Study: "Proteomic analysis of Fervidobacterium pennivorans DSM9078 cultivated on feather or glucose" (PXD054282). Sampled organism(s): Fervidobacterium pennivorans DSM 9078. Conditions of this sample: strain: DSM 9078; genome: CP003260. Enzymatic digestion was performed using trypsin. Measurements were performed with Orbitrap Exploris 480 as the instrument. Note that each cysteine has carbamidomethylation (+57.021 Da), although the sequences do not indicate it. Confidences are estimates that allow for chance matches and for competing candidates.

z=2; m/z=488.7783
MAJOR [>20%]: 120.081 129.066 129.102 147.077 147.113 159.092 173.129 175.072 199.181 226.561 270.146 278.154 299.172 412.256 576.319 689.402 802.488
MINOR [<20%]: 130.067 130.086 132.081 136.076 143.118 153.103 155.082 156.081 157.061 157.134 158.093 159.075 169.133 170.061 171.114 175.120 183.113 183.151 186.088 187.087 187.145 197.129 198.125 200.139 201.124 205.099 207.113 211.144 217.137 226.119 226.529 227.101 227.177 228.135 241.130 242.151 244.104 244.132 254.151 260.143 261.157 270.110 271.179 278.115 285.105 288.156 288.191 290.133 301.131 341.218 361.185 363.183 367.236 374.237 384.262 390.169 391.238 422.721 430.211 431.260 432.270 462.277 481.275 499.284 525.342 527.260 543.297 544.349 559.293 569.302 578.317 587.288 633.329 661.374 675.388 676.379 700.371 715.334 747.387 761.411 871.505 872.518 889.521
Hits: {"SSIINAIMK": "high, 99%"}
Chemical formula: C42H77N11O13S
Monoisotopic mass: 975.5423 Da
Bonds covered: 8 of 8
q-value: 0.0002
Observed mass: 975.542 Da
Stretches of unproven order: none
Fragment matches:
y6	689.402
int(INA)	299.172
a2	147.077
y5	576.319
y2	278.154
b2	175.072
y1-H2O	129.102
int(IINA)	412.256
b3-H2O	270.146
y7	802.488
int(SI-CO)	173.129
y1	147.113
int(II-CO)	199.181
y3	391.238
y1-NH3	130.086
y4	462.277
int(SI)	201.124
int(NA)	186.088
int(IN)	228.135
b3	288.156
int(IIN)	341.218
int(NAIM)	430.211
int(II)	227.177
b2-H2O	157.061
y8	889.521
y5-NH3	559.293
int(IN-CO)	200.139
y2-H2O	260.143
int(SI-H2O)	183.113
int(NA-CO)	158.093
y8-H2O	871.505